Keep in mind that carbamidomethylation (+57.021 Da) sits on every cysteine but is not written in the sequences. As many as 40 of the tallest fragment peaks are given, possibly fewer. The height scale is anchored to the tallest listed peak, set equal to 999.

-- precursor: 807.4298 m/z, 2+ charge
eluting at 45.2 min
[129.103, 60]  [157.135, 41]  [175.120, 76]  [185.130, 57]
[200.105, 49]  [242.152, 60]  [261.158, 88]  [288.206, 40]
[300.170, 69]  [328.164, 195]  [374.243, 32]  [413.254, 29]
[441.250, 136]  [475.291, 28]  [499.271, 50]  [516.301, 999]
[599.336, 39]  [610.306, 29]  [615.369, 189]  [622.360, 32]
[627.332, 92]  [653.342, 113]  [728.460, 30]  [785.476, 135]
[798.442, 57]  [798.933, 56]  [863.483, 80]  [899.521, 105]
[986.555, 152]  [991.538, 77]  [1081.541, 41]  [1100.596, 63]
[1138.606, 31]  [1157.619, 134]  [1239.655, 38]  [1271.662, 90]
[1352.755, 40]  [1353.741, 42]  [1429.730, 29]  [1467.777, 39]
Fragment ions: y1 +R (175.120); y2 +L (288.206); y4 +PM (516.301); y5 +V (615.369); y6 +L (728.460); y7 +G (785.476); y8 +N (899.521); y9 +S (986.555); y10 +N (1100.596); y11 +G (1157.619); y12 +N (1271.662); y14 +GT (1429.730); b2 +IA (185.130); b3 +G (242.152); y4-NH3 (499.271); y12-H2O^2 (627.332); b12-NH3 (1081.541); a2 (157.135)
Plausible peptides: {"IAGTNGNSNGLVPMLR": "99%"}
Theoretical neutral mass: 1612.8355 Da | Error: +5.9 ppm | Intensity explained: 64% | Cleavages seen: 13 of 15 | Source protein: Ribonucleoside-diphosphate reductase large subunit (RRM1, P23921) | Protein's organism: Homo sapiens | Neutral mass: 1612.845 Da

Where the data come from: The sample was obtained from Homo sapiens. Ion dissociation was performed by HCD.